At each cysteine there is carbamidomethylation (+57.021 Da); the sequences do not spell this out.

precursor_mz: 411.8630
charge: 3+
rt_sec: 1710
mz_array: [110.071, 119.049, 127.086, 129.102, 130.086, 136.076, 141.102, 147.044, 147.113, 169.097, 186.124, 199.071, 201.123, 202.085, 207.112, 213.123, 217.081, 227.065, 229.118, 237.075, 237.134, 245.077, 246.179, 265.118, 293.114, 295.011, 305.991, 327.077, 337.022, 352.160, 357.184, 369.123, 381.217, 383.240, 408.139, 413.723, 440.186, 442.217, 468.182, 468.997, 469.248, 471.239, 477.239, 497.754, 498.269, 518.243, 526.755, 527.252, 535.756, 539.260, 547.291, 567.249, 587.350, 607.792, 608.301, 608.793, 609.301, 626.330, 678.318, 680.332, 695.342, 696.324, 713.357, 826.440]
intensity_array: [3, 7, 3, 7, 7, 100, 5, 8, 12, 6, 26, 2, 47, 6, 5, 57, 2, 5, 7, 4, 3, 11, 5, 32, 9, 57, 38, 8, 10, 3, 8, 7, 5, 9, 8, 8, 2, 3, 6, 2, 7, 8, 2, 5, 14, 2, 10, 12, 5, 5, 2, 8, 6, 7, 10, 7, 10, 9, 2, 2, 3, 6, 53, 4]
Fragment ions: 147.113 y1 +K | 246.179 y2 +V | 383.240 y3 +H | 498.269 y4 +D | 626.330 y5 +Q | 713.357 y6 +S | 357.184 y6^2 | 826.440 y7 +I | 413.723 y7^2 | 471.239 y8^2 +D | 535.756 y9^2 +E | 293.114 b2 +YE | 408.139 b3 +D | 129.102 y1-H2O | 130.086 y1-NH3 | 609.301 y5-NH3 | 695.342 y6-H2O | 696.324 y6-NH3 | 526.755 y9-H2O^2 | 527.252 y9-NH3^2 | 265.118 a2 | 201.123 internal IS | 217.081 internal ED-CO | 227.065 internal ED-H2O | 229.118 internal DI | 237.134 internal HV | 245.077 internal ED | 352.160 internal DHV | 468.182 internal SQDH | 110.071 imm(H) | 136.076 imm(Y)
Candidate peptides: {"YEDISQDHVK": "very strong, 99%"}
PTMs: none
Precursor error: -0.1 ppm
Matched intensity: 57%
Bond coverage: 9 of 9
Source protein: Ubiquitin-like-conjugating enzyme ATG3 (ATG3, Q9NT62)
Protein positions: 233-242
Species: Homo sapiens
Stretches of unproven order: none

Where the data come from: This sample is of Homo sapiens origin. Tandem mass spectra were obtained by HCD.